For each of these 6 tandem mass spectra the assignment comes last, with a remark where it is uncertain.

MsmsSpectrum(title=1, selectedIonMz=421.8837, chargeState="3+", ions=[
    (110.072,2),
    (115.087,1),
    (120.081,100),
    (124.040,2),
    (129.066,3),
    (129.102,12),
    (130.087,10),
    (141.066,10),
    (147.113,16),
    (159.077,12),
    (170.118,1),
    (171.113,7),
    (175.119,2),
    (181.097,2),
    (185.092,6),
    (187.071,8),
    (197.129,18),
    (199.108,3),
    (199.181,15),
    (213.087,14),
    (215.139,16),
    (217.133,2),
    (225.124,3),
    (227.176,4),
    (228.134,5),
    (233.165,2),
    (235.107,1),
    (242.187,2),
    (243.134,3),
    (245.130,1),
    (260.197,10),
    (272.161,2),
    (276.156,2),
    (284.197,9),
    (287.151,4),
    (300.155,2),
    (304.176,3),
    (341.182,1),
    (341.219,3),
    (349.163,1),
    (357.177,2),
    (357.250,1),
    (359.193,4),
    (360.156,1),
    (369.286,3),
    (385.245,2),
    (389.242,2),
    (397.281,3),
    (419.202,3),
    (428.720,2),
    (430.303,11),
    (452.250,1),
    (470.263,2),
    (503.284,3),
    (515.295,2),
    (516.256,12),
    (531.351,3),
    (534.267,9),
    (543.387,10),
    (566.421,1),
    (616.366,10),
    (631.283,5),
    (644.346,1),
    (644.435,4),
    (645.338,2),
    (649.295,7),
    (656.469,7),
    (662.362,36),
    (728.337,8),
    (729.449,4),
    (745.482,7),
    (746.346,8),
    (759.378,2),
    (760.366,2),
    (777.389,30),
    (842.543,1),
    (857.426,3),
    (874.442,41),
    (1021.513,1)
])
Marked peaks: {"y1": 147.113, "y3": 359.193, "y4": 515.295, "y5": 662.362, "y6": 777.389, "y7": 874.442, "y8": 1021.513, "b2": 243.134, "y1-H2O": 129.102, "y1-NH3": 130.087, "y3-H2O": 341.182, "y5-H2O": 644.346, "y5-NH3": 645.338, "y6-H2O": 759.378, "y6-NH3": 760.366, "y7-H2O^2": 428.720, "b2-H2O": 225.124, "a2": 215.139, "internal-PD-CO": 185.092, "internal-PD": 213.087, "internal-FP-CO": 217.133, "internal-FP": 245.130, "internal-FR": 304.176, "internal-FPD": 360.156, "internal-DFR": 419.202, "internal-PDFR": 516.256, "internal-PDFRPD": 728.337, "imm F": 120.081}
Possible sequences:
1. ELFPDFRPDK [almost certain]

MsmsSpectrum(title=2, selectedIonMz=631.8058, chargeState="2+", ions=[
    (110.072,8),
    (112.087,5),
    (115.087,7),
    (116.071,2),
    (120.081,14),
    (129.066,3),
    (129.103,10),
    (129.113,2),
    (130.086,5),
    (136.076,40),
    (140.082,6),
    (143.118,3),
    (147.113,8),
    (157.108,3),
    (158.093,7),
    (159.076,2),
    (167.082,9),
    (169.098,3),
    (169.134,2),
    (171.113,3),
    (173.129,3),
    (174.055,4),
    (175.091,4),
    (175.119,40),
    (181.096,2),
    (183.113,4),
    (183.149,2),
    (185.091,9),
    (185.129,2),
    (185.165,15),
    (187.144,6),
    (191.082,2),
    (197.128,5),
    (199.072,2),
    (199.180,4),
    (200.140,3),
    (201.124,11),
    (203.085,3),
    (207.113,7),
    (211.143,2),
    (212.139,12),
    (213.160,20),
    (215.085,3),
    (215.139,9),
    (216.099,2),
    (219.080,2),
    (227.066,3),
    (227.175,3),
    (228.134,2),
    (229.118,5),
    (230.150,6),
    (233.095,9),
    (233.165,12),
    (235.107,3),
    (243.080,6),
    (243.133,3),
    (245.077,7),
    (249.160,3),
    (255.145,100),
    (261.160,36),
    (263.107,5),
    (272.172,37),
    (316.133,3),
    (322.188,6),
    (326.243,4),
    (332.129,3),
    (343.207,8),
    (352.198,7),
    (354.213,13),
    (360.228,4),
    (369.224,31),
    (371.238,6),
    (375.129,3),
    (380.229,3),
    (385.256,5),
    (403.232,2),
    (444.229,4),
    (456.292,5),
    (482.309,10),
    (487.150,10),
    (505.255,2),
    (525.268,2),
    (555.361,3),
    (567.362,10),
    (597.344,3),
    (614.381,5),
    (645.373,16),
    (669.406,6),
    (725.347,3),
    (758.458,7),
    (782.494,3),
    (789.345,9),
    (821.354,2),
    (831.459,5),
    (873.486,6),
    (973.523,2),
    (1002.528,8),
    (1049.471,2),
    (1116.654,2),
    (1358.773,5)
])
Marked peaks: {"y1": 175.119, "y2": 272.172, "y3": 369.224, "y4": 482.309, "y5": 645.373, "y6": 758.458, "y7": 873.486, "y8": 1002.528, "y1-H2O": 157.108, "y1-NH3": 158.093, "y2-NH3": 255.145, "y3-NH3": 352.198, "b2-H2O": 243.080, "b4-H2O": 487.150, "a2": 233.095, "internal-LP-CO": 183.149, "internal-DL-CO": 201.124, "internal-LP": 211.143, "internal-ED-H2O": 227.066, "internal-DL": 229.118, "internal-ED": 245.077, "imm R-NH3": 112.087, "imm R": 129.113, "imm Y": 136.076}
Possible sequences:
1. EMEDLYLPPR [almost certain]

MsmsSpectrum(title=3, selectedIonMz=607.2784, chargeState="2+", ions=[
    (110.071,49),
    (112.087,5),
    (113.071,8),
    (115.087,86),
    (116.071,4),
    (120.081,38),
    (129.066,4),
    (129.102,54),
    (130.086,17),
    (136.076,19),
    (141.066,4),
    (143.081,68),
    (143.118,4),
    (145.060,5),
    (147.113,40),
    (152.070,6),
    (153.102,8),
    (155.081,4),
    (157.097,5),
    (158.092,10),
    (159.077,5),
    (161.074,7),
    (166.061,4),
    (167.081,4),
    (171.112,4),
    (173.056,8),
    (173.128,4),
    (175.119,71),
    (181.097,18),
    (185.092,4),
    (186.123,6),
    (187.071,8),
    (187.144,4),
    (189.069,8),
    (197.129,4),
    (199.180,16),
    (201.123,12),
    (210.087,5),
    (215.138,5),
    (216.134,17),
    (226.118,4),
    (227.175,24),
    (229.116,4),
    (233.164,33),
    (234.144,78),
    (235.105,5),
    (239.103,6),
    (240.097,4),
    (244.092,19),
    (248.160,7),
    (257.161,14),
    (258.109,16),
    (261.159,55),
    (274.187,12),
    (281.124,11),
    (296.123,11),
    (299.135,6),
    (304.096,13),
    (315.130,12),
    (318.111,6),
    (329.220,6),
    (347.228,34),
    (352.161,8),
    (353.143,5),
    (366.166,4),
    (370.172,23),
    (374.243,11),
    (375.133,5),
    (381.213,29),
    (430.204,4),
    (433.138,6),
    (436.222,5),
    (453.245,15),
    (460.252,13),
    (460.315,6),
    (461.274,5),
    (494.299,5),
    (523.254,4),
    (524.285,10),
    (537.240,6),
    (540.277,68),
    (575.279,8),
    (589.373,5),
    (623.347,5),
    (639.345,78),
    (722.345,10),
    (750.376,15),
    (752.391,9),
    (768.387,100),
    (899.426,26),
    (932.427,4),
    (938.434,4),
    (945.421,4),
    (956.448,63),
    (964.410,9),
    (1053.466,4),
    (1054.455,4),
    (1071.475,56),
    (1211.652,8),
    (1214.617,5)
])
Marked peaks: none
Possible sequences: no reliable match

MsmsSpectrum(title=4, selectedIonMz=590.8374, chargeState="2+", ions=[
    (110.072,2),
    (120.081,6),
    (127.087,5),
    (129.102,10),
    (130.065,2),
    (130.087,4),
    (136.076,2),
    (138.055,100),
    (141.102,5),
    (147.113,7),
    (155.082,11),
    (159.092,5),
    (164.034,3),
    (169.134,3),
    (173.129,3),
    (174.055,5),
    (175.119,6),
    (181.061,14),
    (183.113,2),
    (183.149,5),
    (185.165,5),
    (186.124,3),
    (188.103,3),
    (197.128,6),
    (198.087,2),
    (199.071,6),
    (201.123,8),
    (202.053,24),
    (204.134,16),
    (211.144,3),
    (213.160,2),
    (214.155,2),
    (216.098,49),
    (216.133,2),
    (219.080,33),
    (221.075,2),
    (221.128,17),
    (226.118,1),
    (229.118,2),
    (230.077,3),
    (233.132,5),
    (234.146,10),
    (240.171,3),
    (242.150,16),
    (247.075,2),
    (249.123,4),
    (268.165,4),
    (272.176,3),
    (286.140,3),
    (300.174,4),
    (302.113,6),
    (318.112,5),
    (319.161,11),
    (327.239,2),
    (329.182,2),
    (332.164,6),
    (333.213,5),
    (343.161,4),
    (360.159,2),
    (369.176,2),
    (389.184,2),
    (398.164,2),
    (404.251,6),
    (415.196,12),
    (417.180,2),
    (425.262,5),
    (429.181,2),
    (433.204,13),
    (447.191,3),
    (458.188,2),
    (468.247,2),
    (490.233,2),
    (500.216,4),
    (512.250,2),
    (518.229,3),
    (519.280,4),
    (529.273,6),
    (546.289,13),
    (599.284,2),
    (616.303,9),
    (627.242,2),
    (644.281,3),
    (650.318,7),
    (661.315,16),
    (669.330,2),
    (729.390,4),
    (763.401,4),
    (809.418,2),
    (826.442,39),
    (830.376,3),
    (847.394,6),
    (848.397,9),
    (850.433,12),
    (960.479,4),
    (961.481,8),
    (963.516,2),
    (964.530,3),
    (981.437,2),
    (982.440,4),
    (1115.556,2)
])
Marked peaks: {"y1": 175.119, "y4": 529.273, "y5": 616.303, "y6": 729.390, "y7": 826.442, "b3": 242.150, "y3-NH3": 415.196, "y4-NH3": 512.250, "y5-NH3": 599.284, "y7-NH3": 809.418, "a3": 214.155}
Possible sequences:
1. AGLLPLSPQER [highly likely]

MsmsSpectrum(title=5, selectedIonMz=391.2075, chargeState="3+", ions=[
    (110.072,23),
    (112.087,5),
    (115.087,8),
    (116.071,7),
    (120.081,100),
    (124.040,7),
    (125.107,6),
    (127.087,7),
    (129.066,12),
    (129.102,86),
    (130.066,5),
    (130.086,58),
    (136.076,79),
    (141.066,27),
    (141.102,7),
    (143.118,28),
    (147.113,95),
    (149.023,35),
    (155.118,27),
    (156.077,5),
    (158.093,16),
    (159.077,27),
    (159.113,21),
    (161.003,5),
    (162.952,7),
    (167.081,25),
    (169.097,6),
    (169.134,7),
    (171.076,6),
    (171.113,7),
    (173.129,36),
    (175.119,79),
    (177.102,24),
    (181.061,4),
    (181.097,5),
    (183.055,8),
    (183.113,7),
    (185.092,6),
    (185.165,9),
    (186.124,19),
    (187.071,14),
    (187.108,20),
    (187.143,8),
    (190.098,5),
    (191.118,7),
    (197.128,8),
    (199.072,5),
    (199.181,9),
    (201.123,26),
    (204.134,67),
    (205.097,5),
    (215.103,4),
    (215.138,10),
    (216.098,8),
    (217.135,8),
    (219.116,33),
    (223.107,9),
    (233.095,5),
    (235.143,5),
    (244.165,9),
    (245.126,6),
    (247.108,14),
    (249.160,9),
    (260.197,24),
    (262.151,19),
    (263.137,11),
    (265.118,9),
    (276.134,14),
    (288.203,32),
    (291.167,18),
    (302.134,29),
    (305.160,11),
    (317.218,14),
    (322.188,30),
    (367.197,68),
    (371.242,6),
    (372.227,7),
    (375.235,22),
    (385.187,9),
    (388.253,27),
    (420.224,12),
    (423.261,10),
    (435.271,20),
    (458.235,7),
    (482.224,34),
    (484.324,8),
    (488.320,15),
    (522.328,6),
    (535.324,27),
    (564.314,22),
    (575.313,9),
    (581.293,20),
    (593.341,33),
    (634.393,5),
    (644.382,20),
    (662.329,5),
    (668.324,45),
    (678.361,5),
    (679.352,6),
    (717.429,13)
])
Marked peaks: none
Possible sequences: unidentified

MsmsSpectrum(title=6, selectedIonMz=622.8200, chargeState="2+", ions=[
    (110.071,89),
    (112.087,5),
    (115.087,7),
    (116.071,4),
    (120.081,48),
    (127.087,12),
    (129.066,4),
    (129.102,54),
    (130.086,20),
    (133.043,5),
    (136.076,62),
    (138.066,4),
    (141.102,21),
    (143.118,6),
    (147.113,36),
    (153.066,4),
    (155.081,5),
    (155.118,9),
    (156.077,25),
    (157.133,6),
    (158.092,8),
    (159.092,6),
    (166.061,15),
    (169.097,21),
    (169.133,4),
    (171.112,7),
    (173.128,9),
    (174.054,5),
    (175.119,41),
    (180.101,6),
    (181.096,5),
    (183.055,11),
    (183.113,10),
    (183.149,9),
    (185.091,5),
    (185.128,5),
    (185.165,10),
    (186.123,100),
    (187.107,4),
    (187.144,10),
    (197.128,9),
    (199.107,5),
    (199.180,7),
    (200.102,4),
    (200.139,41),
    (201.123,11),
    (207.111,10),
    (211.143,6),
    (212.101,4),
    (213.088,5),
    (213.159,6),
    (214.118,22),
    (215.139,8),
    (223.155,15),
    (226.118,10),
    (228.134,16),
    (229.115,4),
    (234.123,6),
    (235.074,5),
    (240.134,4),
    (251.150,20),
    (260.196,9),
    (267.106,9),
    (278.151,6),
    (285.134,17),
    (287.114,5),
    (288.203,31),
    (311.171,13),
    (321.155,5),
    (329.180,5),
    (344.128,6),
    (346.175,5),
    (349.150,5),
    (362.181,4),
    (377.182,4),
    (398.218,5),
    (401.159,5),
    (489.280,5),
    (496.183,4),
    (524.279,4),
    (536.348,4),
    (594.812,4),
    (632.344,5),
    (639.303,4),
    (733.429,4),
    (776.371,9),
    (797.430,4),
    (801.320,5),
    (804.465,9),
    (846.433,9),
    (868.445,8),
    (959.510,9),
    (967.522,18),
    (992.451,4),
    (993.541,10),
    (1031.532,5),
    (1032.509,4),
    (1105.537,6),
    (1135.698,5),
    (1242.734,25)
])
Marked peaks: {"y1": 147.113, "y2": 260.196, "y4": 536.348, "y6": 797.430, "y7": 868.445, "y8": 1031.532, "b2": 214.118, "b3": 377.182, "y1-H2O": 129.102, "y1-NH3": 130.086, "y6-CH4SO": 733.429, "y7-CH4SO": 804.465, "y8-CH4SO": 967.522, "a2": 186.123, "internal-YAN": 349.150, "internal-YANM[Oxidation]": 496.183, "imm Y": 136.076}
Possible sequences:
1. NVYANM[Oxidation]YLLK [more likely than not]

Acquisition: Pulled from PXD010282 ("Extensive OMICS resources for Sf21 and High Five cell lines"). Organisms in this study: Spodoptera frugiperda and Trichoplusia ni. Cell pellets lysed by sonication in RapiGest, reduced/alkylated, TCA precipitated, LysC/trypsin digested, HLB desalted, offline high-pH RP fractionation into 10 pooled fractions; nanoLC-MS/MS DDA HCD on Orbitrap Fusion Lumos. Digestion enzyme: trypsin. Charge deconvolution was applied to those fragments whose charge was readable.